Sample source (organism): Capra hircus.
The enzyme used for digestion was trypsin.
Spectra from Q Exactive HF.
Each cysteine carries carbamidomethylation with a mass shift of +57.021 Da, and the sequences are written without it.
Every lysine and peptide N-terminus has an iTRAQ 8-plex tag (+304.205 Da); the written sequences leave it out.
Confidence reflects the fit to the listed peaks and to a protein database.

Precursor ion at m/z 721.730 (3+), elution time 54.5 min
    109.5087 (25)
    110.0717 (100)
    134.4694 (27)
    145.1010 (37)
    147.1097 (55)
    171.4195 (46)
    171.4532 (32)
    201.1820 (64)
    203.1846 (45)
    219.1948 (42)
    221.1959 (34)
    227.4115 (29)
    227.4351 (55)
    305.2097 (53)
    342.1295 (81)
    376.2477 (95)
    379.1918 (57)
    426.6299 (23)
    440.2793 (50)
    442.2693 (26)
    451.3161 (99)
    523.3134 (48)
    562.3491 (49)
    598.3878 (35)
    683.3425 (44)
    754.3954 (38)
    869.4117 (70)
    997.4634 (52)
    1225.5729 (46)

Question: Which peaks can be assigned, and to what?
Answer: 305.2097 is whole tag | 376.2477 is b1+ | 451.3161 is y1+ | 523.3134 is b2+ | 562.3491 is y2-NH3+ | 683.3425 is b3+ | 869.4117 is b5+ | 997.4634 is b6+ | 1225.5729 is b8+

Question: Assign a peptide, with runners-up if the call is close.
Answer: {"AFCADQLDVFLQK": "high"}

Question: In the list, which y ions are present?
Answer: y1.

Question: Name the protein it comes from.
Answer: RNA-binding protein 27 (RBM27, A0A452DZ78), residues 47 to 59.